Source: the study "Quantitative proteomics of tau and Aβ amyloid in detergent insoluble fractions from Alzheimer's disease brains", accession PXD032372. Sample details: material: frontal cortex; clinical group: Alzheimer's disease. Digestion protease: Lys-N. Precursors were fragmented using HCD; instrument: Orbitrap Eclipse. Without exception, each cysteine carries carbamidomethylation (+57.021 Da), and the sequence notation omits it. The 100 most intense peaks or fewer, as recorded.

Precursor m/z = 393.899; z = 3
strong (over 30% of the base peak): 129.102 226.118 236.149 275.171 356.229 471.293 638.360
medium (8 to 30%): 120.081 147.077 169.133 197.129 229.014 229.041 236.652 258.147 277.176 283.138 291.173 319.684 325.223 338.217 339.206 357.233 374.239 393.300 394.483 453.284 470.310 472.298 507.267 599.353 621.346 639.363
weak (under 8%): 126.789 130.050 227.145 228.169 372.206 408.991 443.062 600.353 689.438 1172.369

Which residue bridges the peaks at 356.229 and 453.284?
The interval measures 97.055 and matches proline (P), residue mass 97.053.

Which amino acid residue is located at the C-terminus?
Glutamine, symbol Q.

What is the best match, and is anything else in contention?
  KNIPQGAPVKQ - 99%

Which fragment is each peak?
130.050 y1-NH3, 147.077 y1, 169.133 PV-CO internal, 197.129 PV internal, 226.118 b2-NH3, 227.145 b4^2, 228.169 VK internal, 236.149 y4^2, 236.652 y4^2 iso1, 258.147 y2-NH3, 275.171 y2, 283.138 PQG internal, 291.173 b5^2, 319.684 b6^2, 325.223 PVK internal, 338.217 b3-H2O, 339.206 b3-NH3, 356.229 b3, 357.233 b3 iso1, 374.239 y3, 453.284 b4, 471.293 y4, 472.298 y4 iso1, 599.353 y6, 600.353 y6 iso1, 638.360 b6, 639.363 b6 iso1

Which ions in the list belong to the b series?
b3, b4, b5 and b6.